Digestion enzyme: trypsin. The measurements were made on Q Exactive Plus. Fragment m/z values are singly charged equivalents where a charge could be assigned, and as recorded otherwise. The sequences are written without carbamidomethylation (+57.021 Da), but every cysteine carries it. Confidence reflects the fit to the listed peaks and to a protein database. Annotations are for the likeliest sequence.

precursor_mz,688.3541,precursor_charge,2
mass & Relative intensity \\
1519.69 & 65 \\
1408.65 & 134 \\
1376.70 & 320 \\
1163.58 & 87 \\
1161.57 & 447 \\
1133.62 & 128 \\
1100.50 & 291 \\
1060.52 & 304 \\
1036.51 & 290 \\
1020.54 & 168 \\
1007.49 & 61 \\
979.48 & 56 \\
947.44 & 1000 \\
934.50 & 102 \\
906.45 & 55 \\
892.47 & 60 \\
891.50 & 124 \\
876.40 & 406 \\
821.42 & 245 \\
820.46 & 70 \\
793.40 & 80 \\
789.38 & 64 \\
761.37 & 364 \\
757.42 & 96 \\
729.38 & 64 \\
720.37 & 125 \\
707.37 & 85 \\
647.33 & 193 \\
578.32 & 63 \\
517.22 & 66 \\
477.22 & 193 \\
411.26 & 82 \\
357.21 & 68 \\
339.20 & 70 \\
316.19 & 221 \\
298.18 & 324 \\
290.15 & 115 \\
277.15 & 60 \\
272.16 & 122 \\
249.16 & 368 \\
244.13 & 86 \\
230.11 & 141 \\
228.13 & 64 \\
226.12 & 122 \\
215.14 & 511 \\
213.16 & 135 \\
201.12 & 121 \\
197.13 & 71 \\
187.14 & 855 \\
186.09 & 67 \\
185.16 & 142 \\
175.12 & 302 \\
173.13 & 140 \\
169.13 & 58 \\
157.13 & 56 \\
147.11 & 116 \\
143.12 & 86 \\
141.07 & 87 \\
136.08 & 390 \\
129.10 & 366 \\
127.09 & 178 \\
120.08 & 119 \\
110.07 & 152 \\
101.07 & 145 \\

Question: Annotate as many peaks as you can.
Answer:
175.12 → y1
187.14 → a2
197.13 → b2-18
215.14 → b2
228.13 → internal GIG
298.18 → b3-18
316.19 → b3
411.26 → b4-18
477.22 → y4
647.33 → y6
729.38 → b7
761.37 → y7
876.40 → y8
947.44 → y9
1060.52 → y10
1161.57 → y11

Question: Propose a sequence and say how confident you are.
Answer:
1. TLTIADNGIGMNR (confidence 0.99)

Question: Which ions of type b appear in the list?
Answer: b2, b3 and b7.

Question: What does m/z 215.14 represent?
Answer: Ion b2 is the peak at m/z 215.14: the first 2 residues (TL), charge 1+.